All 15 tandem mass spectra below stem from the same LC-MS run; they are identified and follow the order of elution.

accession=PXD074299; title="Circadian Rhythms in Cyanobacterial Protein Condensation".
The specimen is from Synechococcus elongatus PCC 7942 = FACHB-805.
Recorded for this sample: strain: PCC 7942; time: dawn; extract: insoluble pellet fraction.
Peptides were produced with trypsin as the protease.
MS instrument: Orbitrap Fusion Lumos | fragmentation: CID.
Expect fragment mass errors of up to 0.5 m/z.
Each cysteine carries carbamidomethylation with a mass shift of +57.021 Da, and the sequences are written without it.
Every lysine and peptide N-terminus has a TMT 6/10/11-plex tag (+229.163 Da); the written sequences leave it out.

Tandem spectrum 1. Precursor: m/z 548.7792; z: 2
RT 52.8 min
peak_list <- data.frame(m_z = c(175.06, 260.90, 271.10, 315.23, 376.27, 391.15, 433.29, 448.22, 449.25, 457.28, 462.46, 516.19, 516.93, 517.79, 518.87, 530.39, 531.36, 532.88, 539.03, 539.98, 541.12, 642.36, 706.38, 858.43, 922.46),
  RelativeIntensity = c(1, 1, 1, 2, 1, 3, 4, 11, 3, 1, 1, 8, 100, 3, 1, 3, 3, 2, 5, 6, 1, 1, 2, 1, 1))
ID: IM[Oxidation]SESER
Assignment confidence: 90%
Lower-ranked matches: none close
Share of listed intensity explained: 8%
Peak labels:
  175.06 y1
  391.15 y3
  539.98 parent-H2O^2+
  706.38 b4
  922.46 b6

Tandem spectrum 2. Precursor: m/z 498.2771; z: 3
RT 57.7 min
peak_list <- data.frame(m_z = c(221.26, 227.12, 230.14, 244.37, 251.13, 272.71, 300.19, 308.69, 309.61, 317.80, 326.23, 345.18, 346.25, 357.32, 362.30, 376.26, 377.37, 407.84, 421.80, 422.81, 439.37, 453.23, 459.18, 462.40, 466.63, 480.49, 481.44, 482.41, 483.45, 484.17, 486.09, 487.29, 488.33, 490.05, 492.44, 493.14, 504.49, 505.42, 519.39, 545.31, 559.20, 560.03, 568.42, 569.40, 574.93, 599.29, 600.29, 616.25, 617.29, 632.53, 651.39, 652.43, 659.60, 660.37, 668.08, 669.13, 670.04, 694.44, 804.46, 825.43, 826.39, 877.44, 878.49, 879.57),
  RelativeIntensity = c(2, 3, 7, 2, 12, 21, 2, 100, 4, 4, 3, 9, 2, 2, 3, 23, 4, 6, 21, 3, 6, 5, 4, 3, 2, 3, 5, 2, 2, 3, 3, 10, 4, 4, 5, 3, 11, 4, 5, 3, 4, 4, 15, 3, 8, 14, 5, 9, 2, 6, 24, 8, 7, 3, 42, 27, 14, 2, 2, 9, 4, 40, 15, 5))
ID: DRDPEFQK
Assignment confidence: 99%
Lower-ranked matches: none close
Share of listed intensity explained: 56%
Peak labels:
  251.13 b2^2+
  308.69 b3^2+
  345.18 b1
  376.26 y1
  377.37 y1 M+1
  421.80 b5^2+
  439.37 y5^2+
  487.29 y2-NH3
  488.33 y2-NH3 M+1
  504.49 y2
  505.42 y2 M+1
  574.93 y7^2+
  599.29 b3-NH3
  600.29 b3-NH3 M+1
  616.25 b3
  617.29 b3 M+1
  651.39 y3
  652.43 y3 M+1
  877.44 y5
  878.49 y5 M+1

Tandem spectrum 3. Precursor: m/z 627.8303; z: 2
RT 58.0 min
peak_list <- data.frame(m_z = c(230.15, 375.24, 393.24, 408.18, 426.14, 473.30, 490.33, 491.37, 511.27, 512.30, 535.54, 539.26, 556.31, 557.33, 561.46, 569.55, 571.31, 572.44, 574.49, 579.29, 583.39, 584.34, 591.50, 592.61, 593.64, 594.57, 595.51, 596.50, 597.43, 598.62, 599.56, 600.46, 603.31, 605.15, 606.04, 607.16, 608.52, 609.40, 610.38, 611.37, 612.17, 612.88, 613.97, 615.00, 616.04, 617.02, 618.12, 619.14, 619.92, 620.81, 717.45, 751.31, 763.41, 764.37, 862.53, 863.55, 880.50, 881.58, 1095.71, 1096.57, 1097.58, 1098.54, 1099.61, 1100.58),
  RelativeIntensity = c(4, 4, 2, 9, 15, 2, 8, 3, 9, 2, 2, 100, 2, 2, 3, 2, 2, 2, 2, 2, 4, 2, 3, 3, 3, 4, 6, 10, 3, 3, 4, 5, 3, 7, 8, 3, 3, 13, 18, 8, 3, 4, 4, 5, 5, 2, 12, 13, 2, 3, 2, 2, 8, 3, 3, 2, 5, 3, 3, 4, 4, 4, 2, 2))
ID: YTEQELSR
Assignment confidence: 90%
Lower-ranked matches: none close
Share of listed intensity explained: 7%
Peak labels:
  375.24 y3
  393.24 b1
  619.14 parent-H2O^2+
  751.31 b4
  880.50 b5
  881.58 b5 M+1

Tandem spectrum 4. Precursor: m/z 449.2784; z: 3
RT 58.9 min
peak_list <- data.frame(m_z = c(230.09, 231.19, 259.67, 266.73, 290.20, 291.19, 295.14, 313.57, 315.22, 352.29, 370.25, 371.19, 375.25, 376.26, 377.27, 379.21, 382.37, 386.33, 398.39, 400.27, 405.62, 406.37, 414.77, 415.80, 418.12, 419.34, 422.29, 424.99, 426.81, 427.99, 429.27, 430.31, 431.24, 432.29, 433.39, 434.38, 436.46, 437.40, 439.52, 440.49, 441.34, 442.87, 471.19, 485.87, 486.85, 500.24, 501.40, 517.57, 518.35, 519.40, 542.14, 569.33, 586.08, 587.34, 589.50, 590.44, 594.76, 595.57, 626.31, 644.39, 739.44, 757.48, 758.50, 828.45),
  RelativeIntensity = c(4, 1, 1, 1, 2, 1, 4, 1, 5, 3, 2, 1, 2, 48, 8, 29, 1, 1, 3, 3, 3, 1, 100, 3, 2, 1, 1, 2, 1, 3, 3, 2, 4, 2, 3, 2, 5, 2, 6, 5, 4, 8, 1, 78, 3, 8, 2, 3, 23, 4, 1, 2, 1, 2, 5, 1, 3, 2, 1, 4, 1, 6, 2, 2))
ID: QAASGLAAAK
Assignment confidence: 99%
Lower-ranked matches: none close
Share of listed intensity explained: 72%
Peak labels:
  376.26 y1
  377.27 y1 M+1
  379.21 b6^2+
  414.77 b7^2+
  485.87 b9^2+
  500.24 b3
  501.40 b3 M+1
  518.35 y3
  519.40 y3 M+1
  589.50 y4
  590.44 y4 M+1
  644.39 b5
  757.48 b6
  758.50 b6 M+1

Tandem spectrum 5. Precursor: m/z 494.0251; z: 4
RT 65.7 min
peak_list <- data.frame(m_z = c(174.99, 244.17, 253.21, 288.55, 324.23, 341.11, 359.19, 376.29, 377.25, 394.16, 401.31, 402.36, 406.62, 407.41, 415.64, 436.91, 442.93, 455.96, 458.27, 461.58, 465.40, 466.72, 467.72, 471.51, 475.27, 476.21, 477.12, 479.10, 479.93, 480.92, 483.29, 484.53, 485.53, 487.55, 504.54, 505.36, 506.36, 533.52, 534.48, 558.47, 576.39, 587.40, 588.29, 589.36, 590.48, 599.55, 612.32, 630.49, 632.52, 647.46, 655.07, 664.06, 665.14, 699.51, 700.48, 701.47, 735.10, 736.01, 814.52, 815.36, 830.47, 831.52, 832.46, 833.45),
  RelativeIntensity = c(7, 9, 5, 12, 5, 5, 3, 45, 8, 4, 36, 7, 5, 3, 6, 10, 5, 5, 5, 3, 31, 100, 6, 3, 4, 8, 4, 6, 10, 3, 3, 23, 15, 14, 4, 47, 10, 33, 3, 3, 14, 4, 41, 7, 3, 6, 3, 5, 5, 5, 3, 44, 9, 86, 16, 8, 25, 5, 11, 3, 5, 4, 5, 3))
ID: EHLAM[Oxidation]VGLTEAAEK
Assignment confidence: 99%
Lower-ranked matches: none close
Share of listed intensity explained: 34%
Peak labels:
  359.19 b1
  376.29 y1
  377.25 y1 M+1
  505.36 y2
  506.36 y2 M+1
  576.39 y3
  599.55 b9^2+
  664.06 b10^2+
  699.51 b11^2+
  735.10 b12^2+

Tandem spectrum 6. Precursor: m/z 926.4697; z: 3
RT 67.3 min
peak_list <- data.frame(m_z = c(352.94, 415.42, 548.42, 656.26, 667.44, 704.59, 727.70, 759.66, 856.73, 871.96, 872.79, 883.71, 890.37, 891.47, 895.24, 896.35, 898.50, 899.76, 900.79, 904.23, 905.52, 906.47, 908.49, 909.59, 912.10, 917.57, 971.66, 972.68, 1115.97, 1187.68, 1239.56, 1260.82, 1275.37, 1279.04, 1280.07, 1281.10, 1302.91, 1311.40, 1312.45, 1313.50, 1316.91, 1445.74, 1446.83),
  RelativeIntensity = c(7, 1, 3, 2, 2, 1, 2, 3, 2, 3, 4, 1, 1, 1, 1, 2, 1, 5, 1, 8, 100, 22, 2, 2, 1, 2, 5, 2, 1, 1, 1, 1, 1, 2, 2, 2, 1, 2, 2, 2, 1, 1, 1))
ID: AGGAGLTVDCEGQPAM[Oxidation]VVDRPYLR
Assignment confidence: 90%
Lower-ranked matches: none close
Share of listed intensity explained: 16%
Peak labels:
  352.94 y5^2+
  548.42 y4
  656.26 b6
  759.66 y13^2+
  871.96 b16-H2O^2+
  904.23 y15^2+
  971.66 b9
  972.68 b9 M+1

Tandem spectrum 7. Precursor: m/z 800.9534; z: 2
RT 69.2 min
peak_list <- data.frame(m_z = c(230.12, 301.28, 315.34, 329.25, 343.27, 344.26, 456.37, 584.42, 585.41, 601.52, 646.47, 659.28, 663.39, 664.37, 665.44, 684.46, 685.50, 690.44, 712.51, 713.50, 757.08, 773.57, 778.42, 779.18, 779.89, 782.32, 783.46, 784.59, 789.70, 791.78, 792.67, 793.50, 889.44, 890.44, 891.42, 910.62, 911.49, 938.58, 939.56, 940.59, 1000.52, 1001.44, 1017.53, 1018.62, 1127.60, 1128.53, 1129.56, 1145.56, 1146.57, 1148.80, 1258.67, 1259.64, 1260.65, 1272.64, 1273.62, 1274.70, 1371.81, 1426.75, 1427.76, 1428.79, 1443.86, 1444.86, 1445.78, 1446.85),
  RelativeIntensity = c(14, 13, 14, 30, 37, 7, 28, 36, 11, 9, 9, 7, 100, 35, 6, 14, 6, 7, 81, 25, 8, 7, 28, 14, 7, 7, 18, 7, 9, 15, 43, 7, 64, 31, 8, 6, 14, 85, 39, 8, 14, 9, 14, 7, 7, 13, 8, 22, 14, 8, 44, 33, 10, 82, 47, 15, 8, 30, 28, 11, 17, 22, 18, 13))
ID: IIQQPEPLYDR
Assignment confidence: 90%
Lower-ranked matches: none close
Share of listed intensity explained: 61%
Peak labels:
  315.34 a1
  343.27 b1
  456.37 b2
  584.42 b3
  585.41 b3 M+1
  663.39 y5
  664.37 y5 M+1
  684.46 a4
  712.51 b4
  713.50 b4 M+1
  791.78 parent-H2O^2+
  889.44 y7
  890.44 y7 M+1
  910.62 a6
  938.58 b6
  939.56 b6 M+1
  1000.52 y8-NH3
  1001.44 y8-NH3 M+1
  1017.53 y8
  1127.60 y9-H2O
  1128.53 y9-NH3
  1129.56 y9-NH3 M+1
  1145.56 y9
  1146.57 y9 M+1
  1148.80 b8
  1258.67 y10
  1259.64 y10 M+1
  1426.75 b10
  1427.76 b10 M+1

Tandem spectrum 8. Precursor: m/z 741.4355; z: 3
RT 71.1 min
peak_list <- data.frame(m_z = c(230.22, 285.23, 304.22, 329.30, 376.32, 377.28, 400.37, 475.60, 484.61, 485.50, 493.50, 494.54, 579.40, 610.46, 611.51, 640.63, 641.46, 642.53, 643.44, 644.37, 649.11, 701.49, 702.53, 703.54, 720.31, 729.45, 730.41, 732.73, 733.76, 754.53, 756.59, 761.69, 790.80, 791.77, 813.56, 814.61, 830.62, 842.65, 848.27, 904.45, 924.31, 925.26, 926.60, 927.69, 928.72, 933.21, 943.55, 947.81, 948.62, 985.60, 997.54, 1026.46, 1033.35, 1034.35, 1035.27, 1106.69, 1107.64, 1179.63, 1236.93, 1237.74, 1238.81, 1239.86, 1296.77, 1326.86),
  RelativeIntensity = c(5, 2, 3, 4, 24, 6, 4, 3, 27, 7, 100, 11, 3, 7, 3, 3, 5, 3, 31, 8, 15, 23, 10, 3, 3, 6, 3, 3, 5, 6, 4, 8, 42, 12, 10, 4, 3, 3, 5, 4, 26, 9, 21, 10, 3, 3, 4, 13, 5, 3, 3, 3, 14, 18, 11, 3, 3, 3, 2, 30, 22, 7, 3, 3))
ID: VAQDLGIPVDQRPIDK
Assignment confidence: 99%
Lower-ranked matches: none close
Share of listed intensity explained: 66%
Peak labels:
  329.30 b1
  376.32 y1
  377.28 y1 M+1
  400.37 b2
  493.50 y6^2+
  610.46 b10-H2O^2+
  643.44 b4
  644.37 b4 M+1
  649.11 y9^2+
  701.49 y4
  702.53 y4 M+1
  756.59 b5
  761.69 b12^2+
  790.80 y12^2+
  813.56 b6
  814.61 b6 M+1
  848.27 y13^2+
  924.31 b15^2+
  926.60 b7
  927.69 b7 M+1
  947.81 y15^2+
  985.60 y6
  1237.74 b10
  1238.81 b10 M+1
  1296.77 y9

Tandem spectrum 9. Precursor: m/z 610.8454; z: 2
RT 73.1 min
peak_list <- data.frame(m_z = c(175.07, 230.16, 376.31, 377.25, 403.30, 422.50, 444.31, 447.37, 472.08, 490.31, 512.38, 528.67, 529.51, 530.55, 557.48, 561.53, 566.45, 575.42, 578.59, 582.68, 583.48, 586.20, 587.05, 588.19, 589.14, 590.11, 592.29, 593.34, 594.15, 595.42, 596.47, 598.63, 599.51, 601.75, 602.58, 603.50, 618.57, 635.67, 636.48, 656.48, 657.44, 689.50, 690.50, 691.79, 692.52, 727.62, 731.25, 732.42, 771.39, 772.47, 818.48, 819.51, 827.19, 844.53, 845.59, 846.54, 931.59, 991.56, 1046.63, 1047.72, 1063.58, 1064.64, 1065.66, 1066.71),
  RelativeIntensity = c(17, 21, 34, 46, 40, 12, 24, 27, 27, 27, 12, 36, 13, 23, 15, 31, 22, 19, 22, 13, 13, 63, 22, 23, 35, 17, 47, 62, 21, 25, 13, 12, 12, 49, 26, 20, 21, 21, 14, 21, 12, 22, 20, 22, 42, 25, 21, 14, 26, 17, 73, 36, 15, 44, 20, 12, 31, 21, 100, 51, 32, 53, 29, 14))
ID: FLQAELDR
Assignment confidence: 99%
Lower-ranked matches: none close
Share of listed intensity explained: 33%
Peak labels:
  175.07 y1
  377.25 b1
  403.30 y3
  490.31 b2
  601.75 parent-H2O^2+
  618.57 b3
  689.50 b4
  818.48 b5
  819.51 b5 M+1
  844.53 y7
  845.59 y7 M+1
  931.59 b6
  1046.63 b7
  1047.72 b7 M+1

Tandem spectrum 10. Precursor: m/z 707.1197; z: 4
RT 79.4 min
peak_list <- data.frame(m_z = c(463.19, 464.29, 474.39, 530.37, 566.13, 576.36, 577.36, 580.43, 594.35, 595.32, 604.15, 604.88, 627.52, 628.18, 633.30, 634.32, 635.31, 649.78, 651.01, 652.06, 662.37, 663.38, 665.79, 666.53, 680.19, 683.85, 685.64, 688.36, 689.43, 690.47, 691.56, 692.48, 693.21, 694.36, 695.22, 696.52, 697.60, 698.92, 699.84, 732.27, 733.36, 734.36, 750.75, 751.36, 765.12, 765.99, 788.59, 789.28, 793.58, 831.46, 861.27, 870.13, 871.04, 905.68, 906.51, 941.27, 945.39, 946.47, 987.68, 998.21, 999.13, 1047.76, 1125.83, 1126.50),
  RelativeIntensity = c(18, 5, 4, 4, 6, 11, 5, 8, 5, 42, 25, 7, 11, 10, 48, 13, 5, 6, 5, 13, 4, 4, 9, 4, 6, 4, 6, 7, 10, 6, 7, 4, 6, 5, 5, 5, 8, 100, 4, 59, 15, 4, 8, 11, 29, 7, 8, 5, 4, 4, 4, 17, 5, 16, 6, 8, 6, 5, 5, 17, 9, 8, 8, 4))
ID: SDRDPLFGGGAPEPLAANVVGLCQR
Assignment confidence: 90%
Lower-ranked matches: none close
Share of listed intensity explained: 40%
Peak labels:
  463.19 y3
  464.29 y3 M+1
  576.36 y4
  577.36 y4 M+1
  633.30 y5
  634.32 y5 M+1
  652.06 b11^2+
  732.27 y6
  733.36 y6 M+1
  765.12 b13^2+
  831.46 y7
  870.13 b15^2+
  905.68 b16^2+
  941.27 b17^2+
  945.39 y8
  998.21 b18^2+
  1047.76 b19^2+

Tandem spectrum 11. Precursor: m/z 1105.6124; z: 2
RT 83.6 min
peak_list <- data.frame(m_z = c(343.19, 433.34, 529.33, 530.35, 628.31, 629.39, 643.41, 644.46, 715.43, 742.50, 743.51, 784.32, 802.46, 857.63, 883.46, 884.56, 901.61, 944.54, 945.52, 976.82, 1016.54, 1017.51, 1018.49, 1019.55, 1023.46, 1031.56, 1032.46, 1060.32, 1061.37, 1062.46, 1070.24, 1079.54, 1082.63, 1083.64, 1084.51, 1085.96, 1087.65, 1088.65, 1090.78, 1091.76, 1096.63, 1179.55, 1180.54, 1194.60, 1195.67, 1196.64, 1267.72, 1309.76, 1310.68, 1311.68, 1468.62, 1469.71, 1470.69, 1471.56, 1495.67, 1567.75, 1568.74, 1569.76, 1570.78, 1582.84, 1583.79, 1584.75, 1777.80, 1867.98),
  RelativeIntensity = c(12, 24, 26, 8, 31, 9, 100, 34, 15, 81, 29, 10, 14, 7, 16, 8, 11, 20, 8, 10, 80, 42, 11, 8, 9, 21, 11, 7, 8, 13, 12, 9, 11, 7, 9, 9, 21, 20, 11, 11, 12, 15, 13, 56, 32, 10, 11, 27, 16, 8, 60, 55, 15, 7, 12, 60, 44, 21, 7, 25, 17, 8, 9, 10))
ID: LWVSSVDYSSDVPIGK
Assignment confidence: 99%
Lower-ranked matches: none close
Share of listed intensity explained: 79%
Peak labels:
  343.19 b1
  433.34 y2
  529.33 b2
  530.35 b2 M+1
  628.31 b3
  629.39 b3 M+1
  643.41 y4
  644.46 y4 M+1
  715.43 b4
  742.50 y5
  743.51 y5 M+1
  802.46 b5
  857.63 y6
  883.46 b6-H2O
  884.56 b6-H2O M+1
  901.61 b6
  944.54 y7
  945.52 y7 M+1
  1016.54 b7
  1017.51 b7 M+1
  1031.56 y8
  1032.46 y8 M+1
  1096.63 parent-H2O^2+
  1179.55 b8
  1180.54 b8 M+1
  1194.60 y9
  1195.67 y9 M+1
  1309.76 y10
  1310.68 y10 M+1
  1468.62 b11
  1469.71 b11 M+1
  1495.67 y12
  1567.75 b12
  1568.74 b12 M+1
  1582.84 y13
  1583.79 y13 M+1
  1777.80 b14
  1867.98 y15

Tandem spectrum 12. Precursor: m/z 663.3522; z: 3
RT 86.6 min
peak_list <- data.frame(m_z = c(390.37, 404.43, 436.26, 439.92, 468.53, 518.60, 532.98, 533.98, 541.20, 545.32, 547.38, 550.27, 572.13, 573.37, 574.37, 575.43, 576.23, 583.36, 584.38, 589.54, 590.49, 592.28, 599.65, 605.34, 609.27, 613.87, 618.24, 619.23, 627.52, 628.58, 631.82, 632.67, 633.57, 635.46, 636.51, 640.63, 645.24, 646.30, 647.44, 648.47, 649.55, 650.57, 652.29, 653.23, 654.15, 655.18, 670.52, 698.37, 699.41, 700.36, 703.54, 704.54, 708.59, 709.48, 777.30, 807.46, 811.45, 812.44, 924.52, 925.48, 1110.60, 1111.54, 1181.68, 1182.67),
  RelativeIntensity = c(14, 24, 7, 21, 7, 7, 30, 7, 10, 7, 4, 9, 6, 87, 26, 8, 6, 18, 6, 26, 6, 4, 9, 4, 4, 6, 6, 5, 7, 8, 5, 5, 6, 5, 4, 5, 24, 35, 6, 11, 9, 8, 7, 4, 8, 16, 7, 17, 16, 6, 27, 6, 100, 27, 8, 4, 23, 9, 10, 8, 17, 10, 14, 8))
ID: LTEPHAGELLDFFGGR
Assignment confidence: 99%
Lower-ranked matches: none close
Share of listed intensity explained: 62%
Peak labels:
  404.43 b5^2+
  436.26 y4
  439.92 b6^2+
  532.98 b8^2+
  545.32 a3
  573.37 b3
  574.37 b3 M+1
  583.36 y5
  584.38 y5 M+1
  589.54 b9^2+
  646.30 b10^2+
  670.52 b4
  698.37 y6
  703.54 b11^2+
  708.59 y13^2+
  807.46 b5
  811.45 y7
  812.44 y7 M+1
  924.52 y8
  1110.60 y10
  1111.54 y10 M+1
  1181.68 y11
  1182.67 y11 M+1

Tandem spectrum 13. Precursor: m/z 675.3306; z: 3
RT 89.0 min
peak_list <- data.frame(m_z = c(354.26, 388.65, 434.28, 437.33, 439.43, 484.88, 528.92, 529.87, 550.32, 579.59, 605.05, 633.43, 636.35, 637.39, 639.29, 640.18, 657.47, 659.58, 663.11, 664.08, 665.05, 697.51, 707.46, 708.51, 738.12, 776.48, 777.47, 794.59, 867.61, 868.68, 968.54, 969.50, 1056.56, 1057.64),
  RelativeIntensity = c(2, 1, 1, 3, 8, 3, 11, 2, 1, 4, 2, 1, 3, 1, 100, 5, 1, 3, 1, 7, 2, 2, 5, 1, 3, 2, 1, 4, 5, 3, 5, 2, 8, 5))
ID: AYTAACTPDFFLFDR
Assignment confidence: 99%
Lower-ranked matches: none close
Share of listed intensity explained: 35%
Peak labels:
  437.33 y3
  484.88 b7^2+
  528.92 y8^2+
  550.32 y4
  579.59 y9^2+
  636.35 b4
  637.39 b4 M+1
  659.58 y10^2+
  697.51 y5
  707.46 b5
  708.51 b5 M+1
  738.12 b11^2+
  794.59 b12^2+
  867.61 b6
  868.68 b6 M+1
  968.54 b7
  969.50 b7 M+1
  1056.56 y8
  1057.64 y8 M+1

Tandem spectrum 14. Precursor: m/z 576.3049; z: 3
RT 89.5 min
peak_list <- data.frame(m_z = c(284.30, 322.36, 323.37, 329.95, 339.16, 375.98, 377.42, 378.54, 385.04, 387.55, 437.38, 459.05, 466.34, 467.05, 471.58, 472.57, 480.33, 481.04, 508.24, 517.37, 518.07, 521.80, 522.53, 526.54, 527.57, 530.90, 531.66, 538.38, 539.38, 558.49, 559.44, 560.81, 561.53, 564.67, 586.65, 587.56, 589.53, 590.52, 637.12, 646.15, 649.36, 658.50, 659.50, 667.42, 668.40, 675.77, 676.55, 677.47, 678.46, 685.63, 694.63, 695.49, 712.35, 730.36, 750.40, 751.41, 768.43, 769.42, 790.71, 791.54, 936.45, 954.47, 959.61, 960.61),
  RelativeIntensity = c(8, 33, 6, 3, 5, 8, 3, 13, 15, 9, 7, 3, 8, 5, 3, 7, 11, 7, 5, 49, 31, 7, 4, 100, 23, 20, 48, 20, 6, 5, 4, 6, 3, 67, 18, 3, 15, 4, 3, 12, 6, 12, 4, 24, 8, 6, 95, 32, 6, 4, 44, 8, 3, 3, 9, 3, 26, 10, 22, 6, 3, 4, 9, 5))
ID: VFLSPWTETDFR
Assignment confidence: 99%
Lower-ranked matches: none close
Share of listed intensity explained: 64%
Peak labels:
  322.36 y2
  375.98 y6-H2O^2+
  385.04 y6^2+
  387.55 b5^2+
  437.38 y3
  480.33 b6^2+
  517.37 y8-H2O^2+
  526.54 y8^2+
  530.90 b7^2+
  538.38 y4
  539.38 y4 M+1
  586.65 b8-H2O^2+
  589.53 b3
  590.52 b3 M+1
  646.15 b9^2+
  649.36 y5-H2O
  658.50 b4-H2O
  659.50 b4-H2O M+1
  667.42 y5
  668.40 y5 M+1
  676.55 b4
  677.47 b4 M+1
  694.63 b10-H2O^2+
  750.40 y6-H2O
  768.43 y6
  769.42 y6 M+1
  954.47 y7
  959.61 b6
  960.61 b6 M+1

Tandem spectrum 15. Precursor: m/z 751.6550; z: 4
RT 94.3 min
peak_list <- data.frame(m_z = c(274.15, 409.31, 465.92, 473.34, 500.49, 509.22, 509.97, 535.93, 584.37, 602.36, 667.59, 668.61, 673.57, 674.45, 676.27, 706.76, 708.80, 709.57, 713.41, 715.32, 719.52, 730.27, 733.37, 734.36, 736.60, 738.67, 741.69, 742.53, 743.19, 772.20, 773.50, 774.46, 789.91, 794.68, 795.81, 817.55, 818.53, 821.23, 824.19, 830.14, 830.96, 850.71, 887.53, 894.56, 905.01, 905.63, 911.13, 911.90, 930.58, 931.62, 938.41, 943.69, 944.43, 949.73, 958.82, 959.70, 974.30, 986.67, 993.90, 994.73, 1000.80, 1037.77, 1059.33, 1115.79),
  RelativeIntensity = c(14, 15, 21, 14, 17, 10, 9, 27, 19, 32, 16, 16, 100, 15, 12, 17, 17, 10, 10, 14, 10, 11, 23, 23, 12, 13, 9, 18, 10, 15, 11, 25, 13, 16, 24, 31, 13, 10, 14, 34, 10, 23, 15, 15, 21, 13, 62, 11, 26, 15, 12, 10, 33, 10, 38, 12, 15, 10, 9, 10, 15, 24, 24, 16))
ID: LFQAGAISAQEAETAQTAVLTAEQAVR
Assignment confidence: 99%
Lower-ranked matches: none close
Share of listed intensity explained: 45%
Peak labels:
  274.15 y2
  473.34 y4
  584.37 y5-H2O
  602.36 y5
  673.57 y6 or b11^2+
  730.27 y14^2+
  773.50 b13^2+
  774.46 y7
  794.68 y15^2+
  817.55 b6
  818.53 b6 M+1
  824.19 b14^2+
  830.14 y16^2+
  887.53 y8
  894.56 y17^2+
  930.58 b7
  931.62 b7 M+1
  958.82 y18^2+
  974.30 b17^2+
  986.67 y9
  1037.77 y20^2+
  1059.33 b19^2+
  1115.79 b20^2+